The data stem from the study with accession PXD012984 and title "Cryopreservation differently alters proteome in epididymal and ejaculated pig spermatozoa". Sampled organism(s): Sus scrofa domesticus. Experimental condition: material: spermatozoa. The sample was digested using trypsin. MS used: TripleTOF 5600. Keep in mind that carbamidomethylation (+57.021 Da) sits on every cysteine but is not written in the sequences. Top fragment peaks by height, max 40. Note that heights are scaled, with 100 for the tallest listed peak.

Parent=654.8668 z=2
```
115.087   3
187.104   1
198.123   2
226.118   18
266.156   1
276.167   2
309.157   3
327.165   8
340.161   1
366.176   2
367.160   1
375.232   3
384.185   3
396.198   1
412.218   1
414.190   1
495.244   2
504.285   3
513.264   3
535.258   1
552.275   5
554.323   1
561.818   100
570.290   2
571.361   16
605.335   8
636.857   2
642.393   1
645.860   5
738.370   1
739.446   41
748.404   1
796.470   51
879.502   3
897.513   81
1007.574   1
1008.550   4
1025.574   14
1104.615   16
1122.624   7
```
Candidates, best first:
  VSPQTGPAPVVTR - almost certain, 99%
Modified residues: none | Calculated mass: 1307.7197 Da | Backbone bonds with an ion: 10 of 12 | Neutral mass: 1307.719 Da | Residues the ladder does not order: P9-V10, T12-R13
Peak annotations: 561.818 (y11++) | 897.513 (y9) | 796.470 (y8) | 739.446 (y7) | 226.118 (int PQ) | 571.361 (y5) | 1104.615 (y11-H2O) | 1025.574 (y10) | 327.165 (int PQT) | 605.335 (y12++) | 1122.624 (y11) | 552.275 (b6-H2O) | 645.860 (precursor-H2O++) | 1008.550 (y10-NH3) | 504.285 (y10-H2O++) | 513.264 (b5) | 309.157 (int PQT-H2O) | 384.185 (int PQTG) | 375.232 (y3) | 879.502 (y9-H2O) | 276.167 (y2) | 198.123 (int PQ-CO) | 570.290 (b6) | 412.218 (b4) | 554.323 (y5-NH3) | 1007.574 (y10-H2O) | 642.393 (y6) | 187.104 (b2) | 738.370 (b8)